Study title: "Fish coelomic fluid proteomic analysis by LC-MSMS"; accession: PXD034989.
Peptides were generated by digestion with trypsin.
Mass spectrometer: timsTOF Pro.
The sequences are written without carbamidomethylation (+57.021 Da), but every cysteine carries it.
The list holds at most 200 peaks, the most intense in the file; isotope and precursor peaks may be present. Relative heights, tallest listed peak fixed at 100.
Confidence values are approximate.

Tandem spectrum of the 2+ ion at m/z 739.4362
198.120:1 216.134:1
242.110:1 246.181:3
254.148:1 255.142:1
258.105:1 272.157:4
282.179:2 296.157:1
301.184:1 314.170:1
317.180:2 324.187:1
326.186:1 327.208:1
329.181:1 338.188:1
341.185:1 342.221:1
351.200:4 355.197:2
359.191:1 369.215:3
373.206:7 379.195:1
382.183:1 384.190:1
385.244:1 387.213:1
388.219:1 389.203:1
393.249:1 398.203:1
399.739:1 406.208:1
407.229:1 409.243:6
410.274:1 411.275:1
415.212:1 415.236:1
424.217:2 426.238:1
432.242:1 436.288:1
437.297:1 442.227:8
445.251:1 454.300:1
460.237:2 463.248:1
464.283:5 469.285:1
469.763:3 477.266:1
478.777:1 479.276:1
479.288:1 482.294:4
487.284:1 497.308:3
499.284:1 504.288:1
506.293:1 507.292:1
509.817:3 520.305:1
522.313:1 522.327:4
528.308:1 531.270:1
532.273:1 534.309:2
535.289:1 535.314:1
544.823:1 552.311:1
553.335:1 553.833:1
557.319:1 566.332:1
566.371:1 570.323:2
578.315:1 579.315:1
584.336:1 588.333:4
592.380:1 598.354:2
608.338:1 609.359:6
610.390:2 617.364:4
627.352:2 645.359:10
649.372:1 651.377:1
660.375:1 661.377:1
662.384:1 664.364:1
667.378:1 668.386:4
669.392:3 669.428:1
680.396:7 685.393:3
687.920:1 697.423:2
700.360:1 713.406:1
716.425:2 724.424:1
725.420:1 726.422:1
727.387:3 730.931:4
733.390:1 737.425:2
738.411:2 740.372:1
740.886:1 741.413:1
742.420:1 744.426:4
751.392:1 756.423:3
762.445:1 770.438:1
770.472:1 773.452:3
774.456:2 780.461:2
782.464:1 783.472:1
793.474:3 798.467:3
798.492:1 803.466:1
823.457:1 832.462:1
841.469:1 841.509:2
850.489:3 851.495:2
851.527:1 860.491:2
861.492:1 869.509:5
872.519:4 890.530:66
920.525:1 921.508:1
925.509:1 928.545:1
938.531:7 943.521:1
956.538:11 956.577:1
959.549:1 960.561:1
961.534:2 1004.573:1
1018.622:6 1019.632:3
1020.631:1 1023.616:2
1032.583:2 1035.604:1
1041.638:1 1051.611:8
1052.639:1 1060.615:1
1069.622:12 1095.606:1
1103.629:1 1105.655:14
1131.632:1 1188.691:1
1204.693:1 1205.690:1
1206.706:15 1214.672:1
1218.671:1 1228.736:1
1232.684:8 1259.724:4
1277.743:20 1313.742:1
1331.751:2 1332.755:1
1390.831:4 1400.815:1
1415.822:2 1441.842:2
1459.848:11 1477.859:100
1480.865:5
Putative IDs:
- SLATSKPLASIYVK	secure
Modifications: none | Chemical formula: C68H116N16O20 | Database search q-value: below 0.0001 | Order not fixed by the main ion series: none
Fragment annotation: int SK at 216.134 | y2+ at 246.181 | b3-H2O+ at 254.148 | b3+ at 272.157 | int PLA at 282.179 | int TSK at 317.180 | b4-H2O+ at 355.197 | b4+ at 373.206 | int LASI at 385.244 | int ATSK at 388.219 | b8++ at 399.739 | y3+ at 409.243 | int KPLA at 410.274 | a5+ at 432.242 | b5-H2O+ at 442.227 | b5+ at 460.237 | b10-H2O++ at 469.763 | b10++ at 478.777 | int PLASI at 482.294 | y9++ at 509.817 | y4+ at 522.327 | y10-NH3++ at 544.823 | y10++ at 553.335 | y10++ M+1 at 553.833 | b6-H2O+ at 570.323 | b6+ at 588.333 | b12-NH3++ at 608.338 | y5+ at 609.359 | int PLASIY at 645.359 | b7-H2O+ at 667.378 | y6+ at 680.396 | a8+ at 770.472 | b8-H2O+ at 780.461 | y7+ at 793.474 | b8+ at 798.467 | a9+ at 841.509 | b9+ at 869.509 | y8-H2O+ at 872.519 | y8+ at 890.530 | a10+ at 928.545 | b10-H2O+ at 938.531 | b10+ at 956.538 | y9+ at 1018.622 | y9+ M+1 at 1019.632 | y9+ M+2 at 1020.631 | b11-H2O+ at 1051.611 | b11+ at 1069.622 | y10+ at 1105.655 | y11-H2O+ at 1188.691 | a12+ at 1204.693 | a12+ M+1 at 1205.690 | y11+ at 1206.706 | b12-H2O+ at 1214.672 | b12+ at 1232.684 | y12-H2O+ at 1259.724 | y12+ at 1277.743 | b13-H2O+ at 1313.742 | b13+ at 1331.751 | b13+ M+1 at 1332.755 | y13+ at 1390.831 | p+ at 1477.859